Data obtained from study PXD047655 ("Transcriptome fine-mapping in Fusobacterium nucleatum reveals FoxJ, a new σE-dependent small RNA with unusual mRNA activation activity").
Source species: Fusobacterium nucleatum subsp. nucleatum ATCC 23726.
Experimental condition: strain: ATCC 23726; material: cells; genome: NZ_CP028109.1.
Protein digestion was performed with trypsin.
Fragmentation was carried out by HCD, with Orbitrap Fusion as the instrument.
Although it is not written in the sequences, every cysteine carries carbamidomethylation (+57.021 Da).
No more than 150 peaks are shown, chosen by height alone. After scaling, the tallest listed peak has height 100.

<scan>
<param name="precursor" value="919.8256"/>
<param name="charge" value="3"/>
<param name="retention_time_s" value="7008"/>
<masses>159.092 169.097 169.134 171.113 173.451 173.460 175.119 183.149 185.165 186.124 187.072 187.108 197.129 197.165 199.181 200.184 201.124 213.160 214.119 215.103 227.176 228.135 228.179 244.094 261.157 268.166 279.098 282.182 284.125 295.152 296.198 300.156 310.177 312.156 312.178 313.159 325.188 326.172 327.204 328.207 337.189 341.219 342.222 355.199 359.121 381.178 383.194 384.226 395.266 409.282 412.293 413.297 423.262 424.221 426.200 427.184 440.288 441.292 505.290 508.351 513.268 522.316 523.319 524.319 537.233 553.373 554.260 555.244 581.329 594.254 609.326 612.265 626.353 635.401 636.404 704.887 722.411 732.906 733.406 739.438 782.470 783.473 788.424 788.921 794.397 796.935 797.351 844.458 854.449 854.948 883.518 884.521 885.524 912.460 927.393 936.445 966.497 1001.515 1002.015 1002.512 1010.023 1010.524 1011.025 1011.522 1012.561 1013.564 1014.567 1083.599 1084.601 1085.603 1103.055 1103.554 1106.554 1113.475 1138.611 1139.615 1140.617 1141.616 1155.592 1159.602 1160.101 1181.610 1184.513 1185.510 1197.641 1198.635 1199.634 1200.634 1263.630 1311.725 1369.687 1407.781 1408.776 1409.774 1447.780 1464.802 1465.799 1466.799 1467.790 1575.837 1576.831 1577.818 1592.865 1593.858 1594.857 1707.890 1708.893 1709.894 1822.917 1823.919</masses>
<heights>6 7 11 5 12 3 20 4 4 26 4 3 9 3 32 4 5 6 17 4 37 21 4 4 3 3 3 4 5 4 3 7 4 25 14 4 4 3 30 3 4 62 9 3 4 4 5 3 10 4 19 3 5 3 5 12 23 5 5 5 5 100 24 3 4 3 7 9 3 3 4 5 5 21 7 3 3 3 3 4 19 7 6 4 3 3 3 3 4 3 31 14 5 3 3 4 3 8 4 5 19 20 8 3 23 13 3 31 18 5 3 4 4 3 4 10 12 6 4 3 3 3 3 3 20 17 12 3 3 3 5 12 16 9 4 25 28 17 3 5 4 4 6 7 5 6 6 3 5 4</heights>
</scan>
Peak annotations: y1 +R 175.119, y2 +H 312.178, y4 +PI 522.316, y5 +L 635.401, y6 +F 782.470, y7 +T 883.518, y8 +E 1012.561, y9 +A 1083.599, y10 +N 1197.641, y12 +PL 1407.781, y13 +G 1464.802, y13^2+ 732.906, y14 +Q 1592.865, y14^2+ 796.935, y15 +N(+0.98) 1707.890, y15^2+ 854.449, y16 +D 1822.917, y18^2+ +PV 1010.023, y20^2+ +GE 1103.055, y21^2+ +L 1159.602, b2 +IL 227.176, b3 +N 341.219, b4 +V 440.288, b5 +L 553.373, b7 +GE 739.438, y2-NH3 295.152, y4-NH3 505.290, y13-NH3 1447.780, y14-NH3 1575.837, y14-NH3^2+ 788.424, y18-NH3^2+ 1001.515, b4-NH3 423.262, b7-NH3 722.411, a2 199.181, a4 412.293, int(PV-CO) 169.134, int(LG) 171.113, int(VL-CO) 185.165, int(NV-CO) 186.124, int(GE) 187.072, int(VD-CO) 187.108, int(PV) 197.129, int(VL) 213.160, int(NV) 214.119, int(VD) 215.103, int(LN) 228.135, int(N(+0.98)Q) 244.094, int(GPL) 268.166, int(GEP) 284.125, int(LGE) 300.156, int(PVD) 312.156, int(PLN) 325.188, int(EPV) 326.172, int(LNV) 327.204, int(DN(+0.98)Q) 359.121, int(GEPV) 383.194, int(NVLG) 384.226, int(PVDN(+0.98)) 427.184, int(PVDN(+0.98)Q) 555.244, int(PVDN(+0.98)QG) 612.265, a2 iso1 200.184, b2 iso1 228.179, int(PVD) iso1 313.159, int(LNV) iso1 328.207, b3 iso1 342.222, a4 iso1 413.297, b4 iso1 441.292, y4 iso1 523.319, y4 iso2 524.319, y5 iso1 636.404, y13^2+ iso1 733.406, y6 iso1 783.473, y14-NH3^2+ iso1 788.921, y15^2+ iso1 854.948, y7 iso1 884.521, y7 iso2 885.524, y18-NH3^2+ iso1 1002.015, y18-NH3^2+ iso2 1002.512, y18^2+ iso1 1010.524, y18^2+ iso2 1011.025, y18^2+ iso3 1011.522, y8 iso1 1013.564, y8 iso2 1014.567, y9 iso1 1084.601, y9 iso2 1085.603, y20^2+ iso1 1103.554, y21^2+ iso1 1160.101, y10 iso1 1198.635, y10 iso2 1199.634, y10 iso3 1200.634, y12 iso1 1408.776, y12 iso2 1409.774, y13 iso1 1465.799, y13 iso2 1466.799, y13 iso3 1467.790, y14-NH3 iso1 1576.831, y14 iso1 1593.858, y14 iso2 1594.857, y15 iso1 1708.893, y15 iso2 1709.894, y16 iso1 1823.919
Best hit: ILNVLGEPVDN(+0.98)QGPLNAETFLPIHR
ID confidence: weak
Not ruled out: ILNVLGEPVDN(+0.98)QGPINAETFLPIHR - weak
Precursor neutral mass: 2756.455 Da